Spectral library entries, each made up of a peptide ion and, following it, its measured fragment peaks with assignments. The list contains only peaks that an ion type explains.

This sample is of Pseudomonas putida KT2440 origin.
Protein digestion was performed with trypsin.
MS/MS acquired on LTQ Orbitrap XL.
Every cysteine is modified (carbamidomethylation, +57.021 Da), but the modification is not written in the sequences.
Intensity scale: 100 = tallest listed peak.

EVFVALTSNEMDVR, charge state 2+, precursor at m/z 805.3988
120.081(63%) = Imm-F
175.119(15%) = y1
201.123(42%) = a2
219.149(26%) = int(VF-CO)
229.118(71%) = b2
247.143(16%) = int(VF)
274.187(63%) = y2
318.182(10%) = int(FVA)
358.175(22%) = b3-H2O
376.186(58%) = b3
457.244(13%) = b4-H2O
475.256(9%) = b4
546.290(4%) = b5
763.330(4%) = y6
850.368(45%) = y7
951.420(95%) = y8
1064.503(67%) = y9
1135.537(100%) = y10
1234.605(24%) = y11
1381.685(4%) = y12
Posterior probability: 99%